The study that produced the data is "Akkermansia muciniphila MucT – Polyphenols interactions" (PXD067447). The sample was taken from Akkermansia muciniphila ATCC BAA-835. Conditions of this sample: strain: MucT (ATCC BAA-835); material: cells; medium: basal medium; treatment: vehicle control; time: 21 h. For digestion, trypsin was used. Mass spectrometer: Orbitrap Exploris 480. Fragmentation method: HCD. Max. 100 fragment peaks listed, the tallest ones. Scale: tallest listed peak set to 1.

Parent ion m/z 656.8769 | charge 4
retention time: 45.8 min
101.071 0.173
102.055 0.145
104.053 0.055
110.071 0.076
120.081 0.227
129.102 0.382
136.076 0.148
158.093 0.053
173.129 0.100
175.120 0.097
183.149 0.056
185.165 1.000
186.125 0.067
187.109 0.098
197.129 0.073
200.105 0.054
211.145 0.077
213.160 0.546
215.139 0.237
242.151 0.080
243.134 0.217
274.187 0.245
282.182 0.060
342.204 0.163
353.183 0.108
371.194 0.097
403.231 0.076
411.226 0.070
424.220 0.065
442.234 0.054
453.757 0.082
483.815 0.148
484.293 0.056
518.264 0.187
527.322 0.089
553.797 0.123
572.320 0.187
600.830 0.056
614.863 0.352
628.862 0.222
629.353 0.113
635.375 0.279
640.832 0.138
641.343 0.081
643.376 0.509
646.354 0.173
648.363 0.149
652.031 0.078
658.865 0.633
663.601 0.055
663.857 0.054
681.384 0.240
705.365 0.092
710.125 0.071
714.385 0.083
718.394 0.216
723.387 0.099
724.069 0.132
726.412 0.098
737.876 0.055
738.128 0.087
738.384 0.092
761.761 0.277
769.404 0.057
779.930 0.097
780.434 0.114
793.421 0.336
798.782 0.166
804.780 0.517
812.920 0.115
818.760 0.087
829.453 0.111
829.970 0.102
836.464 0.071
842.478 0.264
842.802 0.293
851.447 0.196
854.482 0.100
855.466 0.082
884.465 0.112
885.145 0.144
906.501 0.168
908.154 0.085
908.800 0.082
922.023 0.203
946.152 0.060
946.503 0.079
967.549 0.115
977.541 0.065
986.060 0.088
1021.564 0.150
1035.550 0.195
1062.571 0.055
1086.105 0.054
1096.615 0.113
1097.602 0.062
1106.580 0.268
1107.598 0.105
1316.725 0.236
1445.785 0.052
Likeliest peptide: VLELQAQGKVLEPLAELFKDEVR (confidence 0.90)
Mods: none | Elemental formula: C119H198N30O36 | Calculated mass: 2623.4585 Da | Precursor error: +7.6 ppm | Matched intensity: 58% | Bond coverage: 20 of 22 | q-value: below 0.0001 | Protein match: GMP synthase (glutamine-hydrolyzing) (Amuc_0738, B2UQ39) | Taxon: Akkermansia muciniphila | Neutral mass: 2623.478 Da | Order not shown by the fragments: G8-K9, P13-L14
Assignments: 175.120 is y(1), 274.187 is y(2), 403.231 is y(3), 518.264 is y(4), 646.354 is y(5), 793.421 is y(6), 906.501 is y(7), 453.757 is y(7)(2+), 1035.550 is y(8), 1106.580 is y(9), 553.797 is y(9)(2+), 1316.725 is y(11), 658.865 is y(11)(2+), 1445.785 is y(12), 723.387 is y(12)(2+), 779.930 is y(13)(2+), 829.453 is y(14)(2+), 922.023 is y(16)(2+), 986.060 is y(17)(2+), 1021.564 is y(18)(2+), 681.384 is y(18)(3+), 724.069 is y(19)(3+), 761.761 is y(20)(3+), 804.780 is y(21)(3+), 842.478 is y(22)(3+), 213.160 is b(2), 342.204 is b(3), 967.549 is b(9), 158.093 is y(1)-NH3, 714.385 is y(12)-H2O(2+), 977.541 is y(17)-NH3(2+), 185.165 is a(2), 183.149 is internal PL-CO, 186.125 is internal GK, 200.105 is internal QA, 211.145 is internal PL, 215.139 is internal LE-CO, 242.151 is internal LQ, 243.134 is internal LE, 282.182 is internal PLA, 353.183 is internal ELQ-H2O, 371.194 is internal ELQ, 411.226 is internal EPLA, 442.234 is internal ELQA, 101.071 is imm(Q), 102.055 is imm(E), 120.081 is imm(F), 780.434 is y(13)(2+) M+1